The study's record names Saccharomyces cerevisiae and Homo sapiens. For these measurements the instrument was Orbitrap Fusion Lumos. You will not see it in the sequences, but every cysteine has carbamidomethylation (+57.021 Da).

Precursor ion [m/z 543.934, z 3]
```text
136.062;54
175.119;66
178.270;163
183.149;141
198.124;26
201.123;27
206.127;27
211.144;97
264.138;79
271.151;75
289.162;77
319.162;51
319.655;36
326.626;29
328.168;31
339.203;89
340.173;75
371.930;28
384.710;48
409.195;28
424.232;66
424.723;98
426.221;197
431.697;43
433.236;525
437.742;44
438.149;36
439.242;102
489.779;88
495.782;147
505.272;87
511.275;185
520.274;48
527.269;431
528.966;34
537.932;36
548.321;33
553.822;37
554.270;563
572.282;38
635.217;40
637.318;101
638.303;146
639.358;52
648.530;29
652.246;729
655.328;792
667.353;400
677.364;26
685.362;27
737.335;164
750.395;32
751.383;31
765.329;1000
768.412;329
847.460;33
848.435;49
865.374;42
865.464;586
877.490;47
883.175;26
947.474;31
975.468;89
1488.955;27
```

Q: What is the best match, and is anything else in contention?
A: RNS[+79.9663]VDIPLQTHNR (0.99)

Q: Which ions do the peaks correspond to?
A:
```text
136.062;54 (?)
175.119;66 (y1+)
178.270;163 (?)
183.149;141 (int(IP-CO))
198.124;26 (?)
201.123;27 (?)
206.127;27 (?)
211.144;97 (int(IP))
264.138;79 (y4++)
271.151;75 (b2+)
289.162;77 (y2+)
319.162;51 (y5-H2O++)
319.655;36 (y5-NH3++)
326.626;29 (b5++)
328.168;31 (y5++)
339.203;89 (int(PLQ))
340.173;75 (b3-H3PO4+)
371.930;28 (?)
384.710;48 (y6++)
409.195;28 (y3-NH3+)
424.232;66 (y7-H2O++)
424.723;98 (y7-NH3++)
426.221;197 (y3+)
431.697;43 (b7++)
433.236;525 (y7++)
437.742;44 (?)
438.149;36 (b3+)
439.242;102 (b4-H3PO4+)
489.779;88 (y8++)
495.782;147 (?)
505.272;87 (?)
511.275;185 (prec-H3PO4+++)
520.274;48 (?)
527.269;431 (y4+)
528.966;34 (?)
537.932;36 (prec-H2O+++)
548.321;33 (?)
553.822;37 (?)
554.270;563 (b5-H3PO4+)
572.282;38 (?)
635.217;40 (b5-NH3+)
637.318;101 (y5-H2O+)
638.303;146 (y5-NH3+)
639.358;52 (?)
648.530;29 (?)
652.246;729 (b5+)
655.328;792 (y5+)
667.353;400 (b6-H3PO4+)
677.364;26 (?)
685.362;27 (?)
737.335;164 (a6+)
750.395;32 (y6-H2O+)
751.383;31 (y6-NH3+)
765.329;1000 (b6+)
768.412;329 (y6+)
847.460;33 (y7-H2O+)
848.435;49 (y7-NH3+)
865.374;42 (?)
865.464;586 (y7+)
877.490;47 (b8-H3PO4+)
883.175;26 (?)
947.474;31 (a8+)
975.468;89 (b8+)
1488.955;27 (?)
```

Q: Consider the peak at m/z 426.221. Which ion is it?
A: m/z 426.221 is due to y3+, that is, the last 3 residues (HNR), charge 1+.